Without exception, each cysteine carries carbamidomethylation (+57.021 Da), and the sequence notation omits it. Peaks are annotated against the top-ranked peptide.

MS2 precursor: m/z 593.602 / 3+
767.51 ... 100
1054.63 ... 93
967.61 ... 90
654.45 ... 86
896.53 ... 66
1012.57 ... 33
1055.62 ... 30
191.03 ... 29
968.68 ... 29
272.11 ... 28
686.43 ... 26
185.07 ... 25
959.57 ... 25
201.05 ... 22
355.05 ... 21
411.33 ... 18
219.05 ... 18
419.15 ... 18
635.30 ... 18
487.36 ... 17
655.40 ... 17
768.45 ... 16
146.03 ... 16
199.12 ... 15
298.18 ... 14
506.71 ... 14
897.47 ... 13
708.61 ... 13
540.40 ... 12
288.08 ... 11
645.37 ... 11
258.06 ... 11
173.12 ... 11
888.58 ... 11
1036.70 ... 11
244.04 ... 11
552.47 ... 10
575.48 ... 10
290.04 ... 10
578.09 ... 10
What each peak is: 185.07: y1; 506.71: y9²⁺; 635.30: y11²⁺; 767.51: b7; 768.45: b7 iso1; 1012.57: y9
Best candidate: STSSFPCPAGHFNGFR(+10.01)
Posterior probability: 40%

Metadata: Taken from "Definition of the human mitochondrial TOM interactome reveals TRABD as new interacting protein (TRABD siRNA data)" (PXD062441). The sample was obtained from Homo sapiens. Sample conditions: strain: HEK293 Flp-In T-REx; material: whole cell lysate; medium: SILAC DMEM high glucose with 10% dialyzed FBS; time: 72 h after siRNA transfection; silac mix: TRABD siRNA versus non-targeting siRNA. The proteins were cleaved with trypsin. Instrument: Orbitrap Ascend; fragmentation: HCD. Expect fragment mass errors of up to 0.5 m/z.